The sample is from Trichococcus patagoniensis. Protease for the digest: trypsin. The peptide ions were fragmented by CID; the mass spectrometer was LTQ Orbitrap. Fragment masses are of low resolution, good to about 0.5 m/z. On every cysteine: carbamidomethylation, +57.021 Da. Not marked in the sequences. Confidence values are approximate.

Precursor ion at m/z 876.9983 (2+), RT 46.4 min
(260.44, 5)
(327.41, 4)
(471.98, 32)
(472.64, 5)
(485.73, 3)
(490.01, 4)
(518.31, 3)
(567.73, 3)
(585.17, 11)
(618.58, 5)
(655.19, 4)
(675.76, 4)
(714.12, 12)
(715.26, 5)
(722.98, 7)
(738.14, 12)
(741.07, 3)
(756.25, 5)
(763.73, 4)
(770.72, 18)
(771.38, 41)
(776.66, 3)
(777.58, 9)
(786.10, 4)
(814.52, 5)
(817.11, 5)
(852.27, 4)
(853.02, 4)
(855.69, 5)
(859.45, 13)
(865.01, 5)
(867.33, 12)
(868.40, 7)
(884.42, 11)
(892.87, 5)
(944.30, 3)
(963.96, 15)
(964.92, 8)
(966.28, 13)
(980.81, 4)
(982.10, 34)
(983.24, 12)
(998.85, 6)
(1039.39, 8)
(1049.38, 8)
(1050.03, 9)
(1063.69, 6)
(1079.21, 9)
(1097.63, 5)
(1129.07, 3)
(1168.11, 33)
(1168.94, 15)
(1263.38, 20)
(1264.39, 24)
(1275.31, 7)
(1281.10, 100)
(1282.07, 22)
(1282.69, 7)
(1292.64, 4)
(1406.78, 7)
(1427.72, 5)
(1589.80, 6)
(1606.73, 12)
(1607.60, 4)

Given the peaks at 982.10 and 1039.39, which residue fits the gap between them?
They sit 57.29 apart, and that matches glycine (G) (residue mass 57.02).

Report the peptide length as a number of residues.
16 amino acid residues.

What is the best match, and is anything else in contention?
SIQAEQVLLGEIPDLK, probability 99%

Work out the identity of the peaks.
y(4): 471.98
y(5): 585.17
y(6): 714.12
y(7): 771.38
y(8): 884.42
b(7): 756.25
b(9): 982.10
b(10): 1039.39
b(15): 1606.73
y(8)-NH3: 867.33
y(13)-H2O: 1406.78
b(7)-H2O: 738.14
b(8)-NH3: 852.27
b(12)-H2O: 1263.38
b(12)-NH3: 1264.39
b(15)-NH3: 1589.80
y(6) isotope: 715.26
y(8)-NH3 isotope: 868.40
b(9) isotope: 983.24
b(15) isotope: 1607.60

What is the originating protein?
Site-specific DNA-methyltransferase (Adenine-specific) (C8U37_101164, A0A2T5IR87), residues 302 to 317.

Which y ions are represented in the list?
y4, y5, y6, y7 and y8.

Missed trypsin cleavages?
No.